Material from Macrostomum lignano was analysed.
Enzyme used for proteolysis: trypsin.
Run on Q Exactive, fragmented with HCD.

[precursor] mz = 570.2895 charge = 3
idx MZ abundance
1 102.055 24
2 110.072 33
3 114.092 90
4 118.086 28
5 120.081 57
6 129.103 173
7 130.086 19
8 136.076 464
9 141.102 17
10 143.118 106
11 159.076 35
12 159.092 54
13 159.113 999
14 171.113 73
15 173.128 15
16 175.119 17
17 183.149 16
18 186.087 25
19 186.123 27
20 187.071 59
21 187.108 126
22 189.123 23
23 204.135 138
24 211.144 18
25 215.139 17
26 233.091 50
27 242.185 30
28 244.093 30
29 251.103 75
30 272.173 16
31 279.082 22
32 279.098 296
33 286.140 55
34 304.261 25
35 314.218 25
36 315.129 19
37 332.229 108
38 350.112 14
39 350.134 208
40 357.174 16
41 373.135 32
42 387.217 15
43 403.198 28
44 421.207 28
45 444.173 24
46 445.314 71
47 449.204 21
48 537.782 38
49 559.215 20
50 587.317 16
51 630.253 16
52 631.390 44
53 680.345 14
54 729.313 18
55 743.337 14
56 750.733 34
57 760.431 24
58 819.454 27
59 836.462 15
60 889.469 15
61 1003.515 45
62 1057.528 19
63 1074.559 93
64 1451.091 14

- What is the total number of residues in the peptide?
  15 amino acid residues.

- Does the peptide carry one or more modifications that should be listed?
  Negative.

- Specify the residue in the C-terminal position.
  Residue: lysine (K).

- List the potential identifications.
  1. SVYDAVANEEWLKGK | 0.98

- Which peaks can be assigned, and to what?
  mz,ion
102.06,immonium E
129.10,y1-H2O
130.09,y1-NH3
136.08,immonium Y
143.12,internal AV-CO
159.08,internal DA-CO
159.09,immonium W
159.11,a2
171.11,internal AV
186.09,internal AN
186.12,y2-H2O
187.07,internal DA
187.11,b2
204.14,y2
242.19,internal LK
244.09,internal NE
251.10,internal YD-CO
279.10,internal YD
286.14,internal DAV
314.22,y3-H2O
315.13,internal ANE
332.23,y3
350.13,internal YDA
357.17,internal DAVA
373.14,internal NEE
444.17,internal ANEE
445.31,y4
449.20,internal VYDA
537.78,y9++
559.22,internal NEEW
587.32,y10++
631.39,y5
680.35,y12++
760.43,y6
889.47,y7
1003.52,y8
1057.53,y9-NH3
1074.56,y9

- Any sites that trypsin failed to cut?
  The missed-cleavage count is 1, with no cut after K13.

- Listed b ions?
  b2.